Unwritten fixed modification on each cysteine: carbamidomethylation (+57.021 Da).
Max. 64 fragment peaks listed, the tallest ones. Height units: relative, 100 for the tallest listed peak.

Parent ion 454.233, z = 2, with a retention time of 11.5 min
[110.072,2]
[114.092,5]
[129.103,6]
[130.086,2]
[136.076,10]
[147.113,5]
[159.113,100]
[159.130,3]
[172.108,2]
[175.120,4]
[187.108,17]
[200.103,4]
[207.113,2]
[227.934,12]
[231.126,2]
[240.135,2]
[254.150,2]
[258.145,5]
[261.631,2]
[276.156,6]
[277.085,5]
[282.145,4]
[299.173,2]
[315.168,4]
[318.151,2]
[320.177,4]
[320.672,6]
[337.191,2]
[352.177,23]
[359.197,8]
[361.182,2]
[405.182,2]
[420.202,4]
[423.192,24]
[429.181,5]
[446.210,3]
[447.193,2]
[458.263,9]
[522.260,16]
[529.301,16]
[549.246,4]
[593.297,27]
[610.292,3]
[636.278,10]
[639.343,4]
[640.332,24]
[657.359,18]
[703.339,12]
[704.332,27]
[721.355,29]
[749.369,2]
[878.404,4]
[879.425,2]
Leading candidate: SVQAVM[Oxidation]EK
Probability correct: 99%
Modifications: oxidation on M6
Molecular formula: C37H66N10O14S
Calculated mass: 906.4481 Da
Explained intensity: 75%
Bonds covered: 6 of 7
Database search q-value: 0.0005
Precursor neutral mass: 906.451 Da
Residues whose order the peaks leave open: S1-V2
Peaks accounted for: 129.103 y1-H2O | 130.086 y1-NH3 | 147.113 y1 | 159.113 a2 | 172.108 int. QA-CO | 187.108 b2 | 200.103 int. QA | 258.145 y2-H2O | 261.631 y4^2+ | 276.156 y2 | 277.085 int. M[Oxidation]E | 299.173 int. VQA | 315.168 b3 | 318.151 int. AVM[Oxidation] | 352.177 y6-H2O^2+ | 361.182 y6^2+ | 405.182 y3-H2O | 423.192 y3 | 446.210 int. QAVM[Oxidation] | 447.193 int. AVM[Oxidation]E | 458.263 y4-CH4SO | 522.260 y4 | 529.301 y5-CH4SO | 593.297 y5 | 657.359 y6-CH4SO | 703.339 y6-H2O | 704.332 y6-NH3 | 721.355 y6
Apparently also in the isolation window: NTKHEISEMNR [z=3] - 175.120 y1 | 420.202 y3 | 549.246 y4 | 610.292 b5 | 636.278 y5 | 878.404 y7

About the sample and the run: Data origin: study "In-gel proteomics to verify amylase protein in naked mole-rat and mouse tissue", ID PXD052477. The study's record names Mus musculus and Heterocephalus glaber. Sample conditions: extract: in-gel tryptic digest. The digestion used trypsin. Measured on Orbitrap Exploris 480 (HCD).